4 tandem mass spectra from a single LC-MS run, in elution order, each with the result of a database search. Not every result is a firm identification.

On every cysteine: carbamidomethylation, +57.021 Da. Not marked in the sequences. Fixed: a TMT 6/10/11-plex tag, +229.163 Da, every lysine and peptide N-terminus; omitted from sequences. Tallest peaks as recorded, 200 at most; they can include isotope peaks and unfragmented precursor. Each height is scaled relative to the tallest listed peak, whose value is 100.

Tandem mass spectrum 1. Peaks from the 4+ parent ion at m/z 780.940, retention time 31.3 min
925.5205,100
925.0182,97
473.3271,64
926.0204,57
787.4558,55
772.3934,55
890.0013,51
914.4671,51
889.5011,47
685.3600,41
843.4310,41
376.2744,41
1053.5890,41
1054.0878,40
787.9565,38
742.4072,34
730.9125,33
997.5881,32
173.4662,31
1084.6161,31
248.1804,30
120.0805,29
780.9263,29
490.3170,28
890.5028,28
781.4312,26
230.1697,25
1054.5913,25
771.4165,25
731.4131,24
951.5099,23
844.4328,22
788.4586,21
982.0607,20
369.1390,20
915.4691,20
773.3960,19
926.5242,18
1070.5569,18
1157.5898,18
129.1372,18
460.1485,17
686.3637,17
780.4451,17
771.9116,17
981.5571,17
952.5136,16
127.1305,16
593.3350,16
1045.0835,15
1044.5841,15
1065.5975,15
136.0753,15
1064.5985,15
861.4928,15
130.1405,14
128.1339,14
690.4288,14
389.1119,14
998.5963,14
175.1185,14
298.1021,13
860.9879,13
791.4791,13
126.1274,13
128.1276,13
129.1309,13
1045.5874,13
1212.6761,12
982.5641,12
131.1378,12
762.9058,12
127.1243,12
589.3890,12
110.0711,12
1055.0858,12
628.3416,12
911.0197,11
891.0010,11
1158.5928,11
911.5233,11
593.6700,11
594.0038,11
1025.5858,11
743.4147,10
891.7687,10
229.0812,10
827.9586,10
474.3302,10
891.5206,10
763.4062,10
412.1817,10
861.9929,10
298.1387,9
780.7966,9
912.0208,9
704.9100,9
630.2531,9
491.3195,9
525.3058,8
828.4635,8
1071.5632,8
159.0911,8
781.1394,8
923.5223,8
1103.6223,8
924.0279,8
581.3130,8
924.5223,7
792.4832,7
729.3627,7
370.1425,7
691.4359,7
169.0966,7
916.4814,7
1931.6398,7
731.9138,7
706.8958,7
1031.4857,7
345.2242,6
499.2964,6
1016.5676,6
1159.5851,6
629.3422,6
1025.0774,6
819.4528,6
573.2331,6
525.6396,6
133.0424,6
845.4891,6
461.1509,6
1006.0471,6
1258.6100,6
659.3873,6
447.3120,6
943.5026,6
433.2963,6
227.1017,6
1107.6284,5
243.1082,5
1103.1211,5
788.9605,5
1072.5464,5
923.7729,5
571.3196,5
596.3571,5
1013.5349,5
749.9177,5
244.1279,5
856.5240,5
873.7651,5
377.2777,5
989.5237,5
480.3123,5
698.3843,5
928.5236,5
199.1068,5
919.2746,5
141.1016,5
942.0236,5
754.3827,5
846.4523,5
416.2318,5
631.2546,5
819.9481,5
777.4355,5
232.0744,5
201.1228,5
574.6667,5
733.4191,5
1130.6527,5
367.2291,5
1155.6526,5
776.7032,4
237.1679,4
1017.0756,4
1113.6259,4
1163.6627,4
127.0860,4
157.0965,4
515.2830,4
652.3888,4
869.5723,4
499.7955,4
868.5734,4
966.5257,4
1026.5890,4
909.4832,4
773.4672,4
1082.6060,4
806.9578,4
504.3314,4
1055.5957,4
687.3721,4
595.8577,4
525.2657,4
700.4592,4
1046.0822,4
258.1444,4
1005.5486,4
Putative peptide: HFLDPTRPPAVLFGAISGVAASGGPEAVR via the M+2 peak, fairly high
Cleavages seen: 18 of 28; From protein: TBP-associated factor 6 (CTHT_0027640, G0S770)
Peak assignments: 175.1185 [y1], 345.2242 [y3], 571.3196 [y5], 628.3416 [y6], 685.3600 [y7], 772.3934 [y8], 843.4310 [y9], 914.4671 [y10], 1013.5349 [y11], 1070.5569 [y12], 1157.5898 [y13], 367.2291 [b1], 742.4072 [b4], 730.9125 [b11²⁺], 787.4558 [b12²⁺], 525.3058 [b12³⁺], 860.9879 [b13²⁺], 889.5011 [b14²⁺], 593.3350 [b14³⁺], 925.0182 [b15²⁺], 981.5571 [b16²⁺], 1025.0774 [b17²⁺], 1053.5890 [b18²⁺], 1103.1211 [b19²⁺], 754.3827 [y8-H2O], 1016.5676 [b17-NH3²⁺], 1044.5841 [b18-H2O²⁺], 141.1016 [int. PA-CO], 157.0965 [int. GV], 169.0966 [int. PA], 199.1068 [int. PT], 201.1228 [int. IS], 227.1017 [int. PE], 244.1279 [int. SGV], 258.1444 [int. ISG], 298.1387 [int. PEA], 110.0711 [immonium H], 120.0805 [immonium F], 230.1697 [whole tag], 126.1274 [reporter], 127.1243 [reporter], 127.1305 [reporter], 128.1276 [reporter], 128.1339 [reporter], 129.1309 [reporter], 129.1372 [reporter], 130.1405 [reporter], 131.1378 [reporter], 525.6396 [b12³⁺ iso1], 593.6700 [b14³⁺ iso1], 594.0038 [b14³⁺ iso2], 629.3422 [y6 iso1], 686.3637 [y7 iso1], 687.3721 [y7 iso2], 731.4131 [b11²⁺ iso1], 731.9138 [b11²⁺ iso2], 743.4147 [b4 iso1], 773.3960 [y8 iso1], 787.9565 [b12²⁺ iso1], 788.4586 [b12²⁺ iso2], 788.9605 [b12²⁺ iso3], 844.4328 [y9 iso1], 861.4928 [b13²⁺ iso1], 861.9929 [b13²⁺ iso2], 890.0013 [b14²⁺ iso1], 890.5028 [b14²⁺ iso2], 891.0010 [b14²⁺ iso3], 915.4691 [y10 iso1], 925.5205 [b15²⁺ iso1], 926.0204 [b15²⁺ iso2], 926.5242 [b15²⁺ iso3], 982.0607 [b16²⁺ iso1], 982.5641 [b16²⁺ iso2], 1017.0756 [b17-NH3²⁺ iso1], 1025.5858 [b17²⁺ iso1], 1045.0835 [b18-H2O²⁺ iso1], 1045.5874 [b18-H2O²⁺ iso2], 1046.0822 [b18-H2O²⁺ iso3], 1054.0878 [b18²⁺ iso1], 1054.5913 [b18²⁺ iso2], 1055.0858 [b18²⁺ iso3], 1071.5632 [y12 iso1], 1103.6223 [b19²⁺ iso1], 1158.5928 [y13 iso1]

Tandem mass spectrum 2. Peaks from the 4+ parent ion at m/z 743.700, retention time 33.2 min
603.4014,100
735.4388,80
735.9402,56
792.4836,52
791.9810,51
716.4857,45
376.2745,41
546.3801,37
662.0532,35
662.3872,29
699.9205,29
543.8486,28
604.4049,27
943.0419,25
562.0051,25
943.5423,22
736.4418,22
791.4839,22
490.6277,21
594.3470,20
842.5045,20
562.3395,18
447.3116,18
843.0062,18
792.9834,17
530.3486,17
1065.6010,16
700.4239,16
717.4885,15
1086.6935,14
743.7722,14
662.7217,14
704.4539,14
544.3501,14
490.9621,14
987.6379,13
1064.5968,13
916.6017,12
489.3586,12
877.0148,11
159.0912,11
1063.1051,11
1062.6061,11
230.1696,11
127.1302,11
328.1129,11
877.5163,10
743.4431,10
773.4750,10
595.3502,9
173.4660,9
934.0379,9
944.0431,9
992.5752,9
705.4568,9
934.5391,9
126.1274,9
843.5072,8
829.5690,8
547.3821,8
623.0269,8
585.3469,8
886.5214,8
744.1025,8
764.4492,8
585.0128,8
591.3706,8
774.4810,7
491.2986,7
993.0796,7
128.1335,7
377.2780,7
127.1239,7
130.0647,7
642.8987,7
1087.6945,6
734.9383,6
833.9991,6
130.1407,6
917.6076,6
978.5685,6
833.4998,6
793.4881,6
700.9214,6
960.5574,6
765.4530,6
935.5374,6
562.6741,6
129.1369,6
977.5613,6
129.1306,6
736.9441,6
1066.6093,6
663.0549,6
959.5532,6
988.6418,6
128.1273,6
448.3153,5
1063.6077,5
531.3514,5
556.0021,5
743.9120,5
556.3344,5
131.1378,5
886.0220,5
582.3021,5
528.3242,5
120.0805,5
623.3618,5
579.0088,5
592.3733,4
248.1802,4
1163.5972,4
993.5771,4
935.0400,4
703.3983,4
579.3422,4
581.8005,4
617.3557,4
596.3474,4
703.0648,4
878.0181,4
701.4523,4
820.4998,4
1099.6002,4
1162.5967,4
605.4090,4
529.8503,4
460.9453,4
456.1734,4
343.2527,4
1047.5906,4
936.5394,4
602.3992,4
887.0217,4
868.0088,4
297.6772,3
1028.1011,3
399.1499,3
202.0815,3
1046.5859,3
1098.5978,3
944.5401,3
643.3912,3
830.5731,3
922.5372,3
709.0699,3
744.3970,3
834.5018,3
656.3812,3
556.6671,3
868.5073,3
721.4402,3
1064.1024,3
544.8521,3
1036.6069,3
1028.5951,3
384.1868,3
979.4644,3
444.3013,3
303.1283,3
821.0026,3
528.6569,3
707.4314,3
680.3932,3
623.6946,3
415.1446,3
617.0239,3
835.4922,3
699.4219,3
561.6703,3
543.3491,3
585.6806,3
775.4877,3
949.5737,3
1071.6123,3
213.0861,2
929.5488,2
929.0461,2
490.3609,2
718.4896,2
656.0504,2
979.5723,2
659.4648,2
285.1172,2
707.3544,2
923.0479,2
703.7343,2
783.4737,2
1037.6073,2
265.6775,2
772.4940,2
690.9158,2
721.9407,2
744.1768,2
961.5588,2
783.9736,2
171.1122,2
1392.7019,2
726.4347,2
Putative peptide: LKETGVPTNALTSNVASLLGGIK via the M+1 peak, high
Cleavages seen: 17 of 22; From protein: Uncharacterized protein (CTHT_0062650, G0SE67)
Peak assignments: 376.2745 [y1], 489.3586 [y2], 546.3801 [y3], 603.4014 [y4], 716.4857 [y5], 916.6017 [y7], 343.2527 [b1], 1086.6935 [b6], 543.8486 [b6²⁺], 642.8987 [b8²⁺], 699.9205 [b9²⁺], 735.4388 [b10²⁺], 791.9810 [b11²⁺], 842.5045 [b12²⁺], 886.0220 [b13²⁺], 943.0419 [b14²⁺], 992.5752 [b15²⁺], 1028.1011 [b16²⁺], 1071.6123 [b17²⁺], 835.4922 [y15-NH3²⁺], 690.9158 [b9-H2O²⁺], 726.4347 [b10-H2O²⁺], 783.4737 [b11-NH3²⁺], 833.4998 [b12-H2O²⁺], 877.0148 [b13-H2O²⁺], 934.0379 [b14-H2O²⁺], 1062.6061 [b17-H2O²⁺], 171.1122 [int. VA], 202.0815 [int. SN], 285.1172 [int. TSN-H2O], 303.1283 [int. TSN], 384.1868 [int. PTNA], 230.1696 [whole tag], 126.1274 [reporter], 127.1239 [reporter], 127.1302 [reporter], 128.1273 [reporter], 128.1335 [reporter], 129.1306 [reporter], 129.1369 [reporter], 130.1407 [reporter], 131.1378 [reporter], 377.2780 [y1 iso1], 490.3609 [y2 iso1], 544.3501 [b6²⁺ iso1], 544.8521 [b6²⁺ iso2], 547.3821 [y3 iso1], 604.4049 [y4 iso1], 605.4090 [y4 iso2], 700.4239 [b9²⁺ iso1], 700.9214 [b9²⁺ iso2], 717.4885 [y5 iso1], 718.4896 [y5 iso2], 735.9402 [b10²⁺ iso1], 736.4418 [b10²⁺ iso2], 736.9441 [b10²⁺ iso3], 783.9736 [b11-NH3²⁺ iso1], 792.4836 [b11²⁺ iso1], 792.9834 [b11²⁺ iso2], 793.4881 [b11²⁺ iso3], 833.9991 [b12-H2O²⁺ iso1], 834.5018 [b12-H2O²⁺ iso2], 843.0062 [b12²⁺ iso1], 843.5072 [b12²⁺ iso2], 877.5163 [b13-H2O²⁺ iso1], 878.0181 [b13-H2O²⁺ iso2], 886.5214 [b13²⁺ iso1], 887.0217 [b13²⁺ iso2], 917.6076 [y7 iso1], 934.5391 [b14-H2O²⁺ iso1], 935.0400 [b14-H2O²⁺ iso2], 935.5374 [b14-H2O²⁺ iso3], 943.5423 [b14²⁺ iso1], 944.0431 [b14²⁺ iso2], 944.5401 [b14²⁺ iso3], 993.0796 [b15²⁺ iso1], 993.5771 [b15²⁺ iso2], 1028.5951 [b16²⁺ iso1], 1063.1051 [b17-H2O²⁺ iso1], 1063.6077 [b17-H2O²⁺ iso2], 1064.1024 [b17-H2O²⁺ iso3], 1087.6945 [b6 iso1]

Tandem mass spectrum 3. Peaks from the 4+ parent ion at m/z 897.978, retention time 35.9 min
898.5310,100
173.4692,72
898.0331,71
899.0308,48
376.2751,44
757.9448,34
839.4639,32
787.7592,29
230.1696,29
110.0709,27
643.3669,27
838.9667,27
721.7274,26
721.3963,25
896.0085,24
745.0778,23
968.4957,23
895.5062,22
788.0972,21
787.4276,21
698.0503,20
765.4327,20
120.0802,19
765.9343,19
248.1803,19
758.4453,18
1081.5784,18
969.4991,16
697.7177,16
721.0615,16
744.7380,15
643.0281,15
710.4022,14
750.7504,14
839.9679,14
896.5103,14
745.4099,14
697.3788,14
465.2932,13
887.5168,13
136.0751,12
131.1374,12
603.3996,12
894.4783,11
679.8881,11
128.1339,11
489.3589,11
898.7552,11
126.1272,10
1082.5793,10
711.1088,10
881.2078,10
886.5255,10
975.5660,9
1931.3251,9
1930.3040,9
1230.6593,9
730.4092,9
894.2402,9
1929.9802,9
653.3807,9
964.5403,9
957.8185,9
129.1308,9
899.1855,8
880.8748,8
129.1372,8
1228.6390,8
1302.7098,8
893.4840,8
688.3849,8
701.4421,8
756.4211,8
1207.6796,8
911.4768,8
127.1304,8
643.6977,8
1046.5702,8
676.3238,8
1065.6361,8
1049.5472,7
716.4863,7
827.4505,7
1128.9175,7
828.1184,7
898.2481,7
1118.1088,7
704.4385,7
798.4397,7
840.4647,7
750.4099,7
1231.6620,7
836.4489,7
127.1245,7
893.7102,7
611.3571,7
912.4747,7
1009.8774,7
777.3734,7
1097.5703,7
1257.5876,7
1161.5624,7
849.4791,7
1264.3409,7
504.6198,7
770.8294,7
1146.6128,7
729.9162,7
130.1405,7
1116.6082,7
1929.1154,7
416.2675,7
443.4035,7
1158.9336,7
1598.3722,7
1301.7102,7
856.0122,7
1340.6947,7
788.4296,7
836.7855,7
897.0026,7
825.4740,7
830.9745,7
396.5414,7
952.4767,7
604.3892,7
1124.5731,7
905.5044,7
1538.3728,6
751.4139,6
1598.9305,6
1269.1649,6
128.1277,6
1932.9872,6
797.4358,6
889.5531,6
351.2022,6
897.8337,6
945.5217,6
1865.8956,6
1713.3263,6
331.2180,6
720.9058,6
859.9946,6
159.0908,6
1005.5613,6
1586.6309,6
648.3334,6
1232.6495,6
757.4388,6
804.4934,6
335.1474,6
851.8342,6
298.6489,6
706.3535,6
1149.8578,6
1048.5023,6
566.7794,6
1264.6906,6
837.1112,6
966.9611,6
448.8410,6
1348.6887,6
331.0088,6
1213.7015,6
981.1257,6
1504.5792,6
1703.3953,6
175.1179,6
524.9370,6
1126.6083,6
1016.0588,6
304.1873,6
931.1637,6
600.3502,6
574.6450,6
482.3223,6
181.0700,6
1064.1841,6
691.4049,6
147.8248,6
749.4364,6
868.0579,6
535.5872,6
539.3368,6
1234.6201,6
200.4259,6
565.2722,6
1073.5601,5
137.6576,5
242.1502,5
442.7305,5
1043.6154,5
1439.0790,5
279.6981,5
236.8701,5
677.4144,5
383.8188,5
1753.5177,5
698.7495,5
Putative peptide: KAGVDEEGLTAFLHYAAQFLGNSGNYK via the M+1 peak, low; else KAGVDEEGLTAFLHYAAQ(deam)FLGNSGNYK, low
From protein: Dipeptidyl peptidase 3 (CTHT_0009590, G0S0D1)
Peak assignments, taking the likeliest candidate: 376.2751 [y1], 539.3368 [y2], 653.3807 [y3], 710.4022 [y4], 797.4358 [y5], 911.4768 [y6], 968.4957 [y7], 1081.5784 [y8], 1228.6390 [y9], 465.2932 [b5²⁺], 729.9162 [b10²⁺], 765.4327 [b11²⁺], 838.9667 [b12²⁺], 895.5062 [b13²⁺], 643.0281 [b14³⁺], 697.3788 [b15³⁺], 721.0615 [b16³⁺], 1116.6082 [b17²⁺], 744.7380 [b17³⁺], 787.4276 [b18³⁺], 836.4489 [b19³⁺], 931.1637 [b22³⁺], 720.9058 [b10-H2O²⁺], 721.3963 [b10-NH3²⁺], 756.4211 [b11-H2O²⁺], 1301.7102 [b20-H2O²⁺], 893.4840 [parent-NH3⁴⁺], 110.0709 [immonium H], 120.0802 [immonium F], 136.0751 [immonium Y], 230.1696 [whole tag], 126.1272 [reporter], 127.1245 [reporter], 127.1304 [reporter], 128.1277 [reporter], 128.1339 [reporter], 129.1308 [reporter], 129.1372 [reporter], 130.1405 [reporter], 131.1374 [reporter], 643.3669 [b14³⁺ iso1], 643.6977 [b14³⁺ iso2], 697.7177 [b15³⁺ iso1], 698.0503 [b15³⁺ iso2], 745.0778 [b17³⁺ iso1], 745.4099 [b17³⁺ iso2], 765.9343 [b11²⁺ iso1], 787.7592 [b18³⁺ iso1], 788.0972 [b18³⁺ iso2], 788.4296 [b18³⁺ iso3], 798.4397 [y5 iso1], 836.7855 [b19³⁺ iso1], 839.4639 [b12²⁺ iso1], 839.9679 [b12²⁺ iso2], 840.4647 [b12²⁺ iso3], 896.0085 [b13²⁺ iso1], 896.5103 [b13²⁺ iso2], 912.4747 [y6 iso1], 969.4991 [y7 iso1], 1082.5793 [y8 iso1]

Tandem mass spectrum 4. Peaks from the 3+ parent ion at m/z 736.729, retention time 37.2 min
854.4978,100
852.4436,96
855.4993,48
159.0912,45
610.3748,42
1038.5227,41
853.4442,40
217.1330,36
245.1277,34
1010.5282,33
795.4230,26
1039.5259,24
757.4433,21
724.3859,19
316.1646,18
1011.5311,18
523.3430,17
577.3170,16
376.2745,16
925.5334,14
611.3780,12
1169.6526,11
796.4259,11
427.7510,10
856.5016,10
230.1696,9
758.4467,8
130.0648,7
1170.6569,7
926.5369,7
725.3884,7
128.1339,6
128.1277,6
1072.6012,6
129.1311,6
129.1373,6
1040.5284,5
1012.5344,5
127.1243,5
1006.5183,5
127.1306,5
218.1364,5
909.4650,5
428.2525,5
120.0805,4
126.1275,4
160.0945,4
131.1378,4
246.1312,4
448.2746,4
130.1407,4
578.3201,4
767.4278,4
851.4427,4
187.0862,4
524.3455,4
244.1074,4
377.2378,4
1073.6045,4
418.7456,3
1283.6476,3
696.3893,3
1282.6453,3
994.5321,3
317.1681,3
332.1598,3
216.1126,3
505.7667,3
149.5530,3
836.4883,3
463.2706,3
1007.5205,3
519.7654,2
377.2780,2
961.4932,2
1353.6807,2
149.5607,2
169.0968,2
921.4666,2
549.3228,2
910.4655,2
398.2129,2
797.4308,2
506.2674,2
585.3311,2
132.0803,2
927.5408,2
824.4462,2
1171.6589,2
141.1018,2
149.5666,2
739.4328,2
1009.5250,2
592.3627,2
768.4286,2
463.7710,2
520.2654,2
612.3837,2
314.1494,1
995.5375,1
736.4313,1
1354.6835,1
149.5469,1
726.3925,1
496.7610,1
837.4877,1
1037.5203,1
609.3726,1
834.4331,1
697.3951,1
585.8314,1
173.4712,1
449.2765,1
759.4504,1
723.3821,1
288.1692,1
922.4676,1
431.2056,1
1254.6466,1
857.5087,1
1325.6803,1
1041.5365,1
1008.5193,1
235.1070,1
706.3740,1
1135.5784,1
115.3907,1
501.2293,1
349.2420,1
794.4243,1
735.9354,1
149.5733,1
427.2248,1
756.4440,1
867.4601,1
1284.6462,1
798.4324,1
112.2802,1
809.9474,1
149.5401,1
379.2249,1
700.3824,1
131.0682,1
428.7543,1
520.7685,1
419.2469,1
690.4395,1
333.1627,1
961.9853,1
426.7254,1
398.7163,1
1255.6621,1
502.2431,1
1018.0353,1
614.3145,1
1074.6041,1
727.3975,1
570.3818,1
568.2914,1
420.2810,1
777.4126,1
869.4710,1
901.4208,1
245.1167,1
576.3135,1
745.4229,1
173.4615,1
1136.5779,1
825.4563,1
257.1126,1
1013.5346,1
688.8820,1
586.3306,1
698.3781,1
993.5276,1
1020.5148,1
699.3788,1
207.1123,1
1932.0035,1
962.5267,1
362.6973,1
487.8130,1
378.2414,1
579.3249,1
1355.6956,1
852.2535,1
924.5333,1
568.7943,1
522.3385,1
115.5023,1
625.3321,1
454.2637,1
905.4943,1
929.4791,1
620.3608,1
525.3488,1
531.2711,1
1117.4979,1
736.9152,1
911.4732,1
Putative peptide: FAEFAGWPFAPFSFK via the M+1 peak, high
Cleavages seen: 14 of 14; From protein: V-type proton ATPase subunit a (CTHT_0006730, G0RYH7)
Peak assignments: 376.2745 [y1], 523.3430 [y2], 610.3748 [y3], 757.4433 [y4], 379.2249 [y4²⁺], 854.4978 [y5], 427.7510 [y5²⁺], 925.5334 [y6], 463.2706 [y6²⁺], 1072.6012 [y7], 1169.6526 [y8], 585.3311 [y8²⁺], 377.2378 [b1], 448.2746 [b2], 577.3170 [b3], 724.3859 [b4], 795.4230 [b5], 852.4436 [b6], 1038.5227 [b7], 1135.5784 [b8], 1282.6453 [b9], 1353.6807 [b10], 592.3627 [y3-H2O], 739.4328 [y4-H2O], 836.4883 [y5-H2O], 418.7456 [y5-H2O²⁺], 454.2637 [y6-H2O²⁺], 706.3740 [b4-H2O], 777.4126 [b5-H2O], 834.4331 [b6-H2O], 1020.5148 [b7-H2O], 349.2420 [a1], 420.2810 [a2], 549.3228 [a3], 696.3893 [a4], 767.4278 [a5], 824.4462 [a6], 1010.5282 [a7], 1254.6466 [a9], 1325.6803 [a10], 141.1018 [int. AP-CO], 169.0968 [int. AP], 207.1123 [int. FS-CO], 216.1126 [int. GW-CO], 217.1330 [int. PF-CO], 235.1070 [int. FS], 244.1074 [int. GW], 245.1277 [int. PF], 314.1494 [int. PFS-H2O], 316.1646 [int. PFA], 332.1598 [int. PFS], 431.2056 [int. WPF], 502.2431 [int. WPFA], 120.0805 [immonium F], 159.0912 [immonium W], 230.1696 [whole tag], 126.1275 [reporter], 127.1243 [reporter], 127.1306 [reporter], 128.1277 [reporter], 128.1339 [reporter], 129.1311 [reporter], 129.1373 [reporter], 130.1407 [reporter], 131.1378 [reporter], 160.0945 [immonium W iso1], 218.1364 [int. PF-CO iso1], 246.1312 [int. PF iso1], 317.1681 [int. PFA iso1], 333.1627 [int. PFS iso1], 377.2780 [y1 iso1], 378.2414 [b1 iso1], 419.2469 [y5-H2O²⁺ iso1], 428.2525 [y5²⁺ iso1], 428.7543 [y5²⁺ iso2], 449.2765 [b2 iso1], 463.7710 [y6²⁺ iso1], 524.3455 [y2 iso1], 525.3488 [y2 iso2], 578.3201 [b3 iso1], 579.3249 [b3 iso2], 585.8314 [y8²⁺ iso1], 586.3306 [y8²⁺ iso2], 611.3780 [y3 iso1], 612.3837 [y3 iso2], 697.3951 [a4 iso1], 725.3884 [b4 iso1], 726.3925 [b4 iso2], 727.3975 [b4 iso3], 758.4467 [y4 iso1], 759.4504 [y4 iso2], 768.4286 [a5 iso1], 796.4259 [b5 iso1], 797.4308 [b5 iso2], 798.4324 [b5 iso3], 825.4563 [a6 iso1], 837.4877 [y5-H2O iso1], 853.4442 [b6 iso1], 855.4993 [y5 iso1], 856.5016 [y5 iso2], 857.5087 [y5 iso3], 926.5369 [y6 iso1], 927.5408 [y6 iso2], 1011.5311 [a7 iso1], 1012.5344 [a7 iso2], 1013.5346 [a7 iso3], 1039.5259 [b7 iso1], 1040.5284 [b7 iso2], 1041.5365 [b7 iso3], 1073.6045 [y7 iso1], 1074.6041 [y7 iso2], 1136.5779 [b8 iso1], 1170.6569 [y8 iso1], 1171.6589 [y8 iso2], 1283.6476 [b9 iso1], 1284.6462 [b9 iso2], 1354.6835 [b10 iso1], 1355.6956 [b10 iso2]

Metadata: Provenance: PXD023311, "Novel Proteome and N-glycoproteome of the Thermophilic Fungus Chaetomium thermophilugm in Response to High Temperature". The sample was obtained from Thermochaetoides thermophila. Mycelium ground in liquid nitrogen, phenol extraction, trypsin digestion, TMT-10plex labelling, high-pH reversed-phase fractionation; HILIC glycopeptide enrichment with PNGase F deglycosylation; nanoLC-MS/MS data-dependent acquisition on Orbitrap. Sample details: strain: CGMCC 3.17990; material: mycelium; medium: CCM medium; time: 3 days growth; temperature: 30, 50 and 55 °C mixed in one TMT set; fraction: 15. The proteins underwent trypsin digestion. Mass spectrometer Q Exactive Plus, fragmentation HCD.